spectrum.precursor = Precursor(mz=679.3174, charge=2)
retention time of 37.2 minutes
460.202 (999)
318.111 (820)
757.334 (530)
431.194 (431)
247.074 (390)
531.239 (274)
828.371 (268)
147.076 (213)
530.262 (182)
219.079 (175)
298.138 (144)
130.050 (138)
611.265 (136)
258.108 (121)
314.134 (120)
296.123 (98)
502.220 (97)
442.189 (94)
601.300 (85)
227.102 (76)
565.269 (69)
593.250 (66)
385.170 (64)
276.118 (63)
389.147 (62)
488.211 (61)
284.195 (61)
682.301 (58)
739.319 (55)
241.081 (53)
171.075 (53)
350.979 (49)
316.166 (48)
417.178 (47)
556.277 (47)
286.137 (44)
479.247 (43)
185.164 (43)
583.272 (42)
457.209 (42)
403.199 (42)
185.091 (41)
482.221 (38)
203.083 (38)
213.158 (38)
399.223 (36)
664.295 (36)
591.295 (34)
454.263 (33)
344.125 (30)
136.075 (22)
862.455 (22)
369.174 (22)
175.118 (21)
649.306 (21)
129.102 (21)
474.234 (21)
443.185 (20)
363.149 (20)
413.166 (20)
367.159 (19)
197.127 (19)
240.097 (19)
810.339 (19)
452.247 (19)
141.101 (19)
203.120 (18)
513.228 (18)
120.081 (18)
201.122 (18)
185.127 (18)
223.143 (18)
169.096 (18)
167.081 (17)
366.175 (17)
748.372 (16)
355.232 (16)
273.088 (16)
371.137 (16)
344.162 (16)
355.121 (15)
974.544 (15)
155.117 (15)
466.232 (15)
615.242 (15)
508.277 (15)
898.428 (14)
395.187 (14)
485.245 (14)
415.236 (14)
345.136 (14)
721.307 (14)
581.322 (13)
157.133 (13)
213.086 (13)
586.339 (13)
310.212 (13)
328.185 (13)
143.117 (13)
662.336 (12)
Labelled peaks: 147.08 y1, 276.12 y2, 363.15 y3, 460.20 y4, 531.24 y5, 757.33 y7, 828.37 y8, 247.07 b2, 318.11 b3, 431.19 b4, 530.26 b5, 601.30 b6, 898.43 b9, 130.05 y1-NH3, 258.11 y2-H2O, 345.14 y3-H2O, 442.19 y4-H2O, 513.23 y5-H2O, 739.32 y7-H2O, 219.08 a2, 403.20 a4, 141.10 AP-CO internal, 157.13 AL-CO internal, 167.08 PS-H2O internal, 169.10 AP internal, 185.09 PS internal, 185.13 AL internal, 185.16 LV-CO internal, 203.08 MA internal, 213.16 LV internal, 227.10 PE internal, 284.20 ALV internal, 296.12 PSE-H2O internal, 298.14 APE internal, 314.13 PSE internal, 316.17 MAL internal, 355.23 ALVA internal, 369.17 APEA internal, 385.17 EAPS internal, 415.24 MALV internal, 482.22 PEAPS internal, 611.27 PEAPSE internal
Candidate sequences: {"DMALVAPEAPSEQ": "confident, 99%"}
Chemical formula: C57H92N14O22S
Monoisotopic mass: 1356.6231 Da
Precursor mass error: -2.1 ppm
Intensity explained: 79%
Bond coverage: 10 of 12
Source protein: Ubiquitin carboxyl-terminal hydrolase MINDY-3 (MINDY3, Q9H8M7)
Protein positions: 295-307

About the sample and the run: The sample was obtained from Homo sapiens. Fragmentation technique: HCD.